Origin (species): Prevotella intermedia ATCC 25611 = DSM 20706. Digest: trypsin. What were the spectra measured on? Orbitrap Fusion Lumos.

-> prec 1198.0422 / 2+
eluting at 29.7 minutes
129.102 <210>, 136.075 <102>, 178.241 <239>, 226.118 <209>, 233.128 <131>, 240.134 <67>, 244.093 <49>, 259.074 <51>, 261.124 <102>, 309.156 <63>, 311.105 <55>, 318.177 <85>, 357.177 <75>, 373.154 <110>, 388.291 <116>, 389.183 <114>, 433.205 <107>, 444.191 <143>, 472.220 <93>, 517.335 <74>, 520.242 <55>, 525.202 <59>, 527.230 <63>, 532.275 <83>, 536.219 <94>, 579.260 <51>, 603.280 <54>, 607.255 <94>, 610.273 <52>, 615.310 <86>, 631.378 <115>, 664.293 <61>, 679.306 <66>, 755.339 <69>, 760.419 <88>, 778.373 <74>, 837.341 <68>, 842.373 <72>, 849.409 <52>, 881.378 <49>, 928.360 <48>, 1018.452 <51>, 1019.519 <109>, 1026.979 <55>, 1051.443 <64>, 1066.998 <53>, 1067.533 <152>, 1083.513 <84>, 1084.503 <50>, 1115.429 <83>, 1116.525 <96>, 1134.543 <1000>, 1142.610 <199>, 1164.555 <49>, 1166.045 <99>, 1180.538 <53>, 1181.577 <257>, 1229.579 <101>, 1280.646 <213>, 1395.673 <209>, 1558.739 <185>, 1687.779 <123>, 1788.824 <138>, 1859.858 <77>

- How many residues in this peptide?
  The peptide is 20 residues long.

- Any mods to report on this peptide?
  Yes. Modification list: oxidation on M4.

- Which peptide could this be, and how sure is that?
  YPQM(ox)ATEYDVNGSYENEKIK
Probability: 99%

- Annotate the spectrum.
  129.102 -> y1-H2O+; 136.075 -> immonium Y; 233.128 -> a2+; 261.124 -> b2+; 373.154 -> int. PQM(ox); 388.291 -> y3+; 389.183 -> b3+; 444.191 -> int. PQM(ox)A; 472.220 -> b4-CH4SO+; 517.335 -> y4+; 536.219 -> b4+; 579.260 -> a5+; 607.255 -> b5+; 631.378 -> y5+; 760.419 -> y6+; 837.341 -> b7+; 1051.443 -> b9-CH4SO+; 1067.533 -> y9+; 1115.429 -> b9+; 1164.555 -> y10-NH3+; 1166.045 -> p-CH4SO++; 1181.577 -> y10+; 1280.646 -> y11+; 1395.673 -> y12+; 1558.739 -> y13+; 1687.779 -> y14+; 1788.824 -> y15+; 1859.858 -> y16+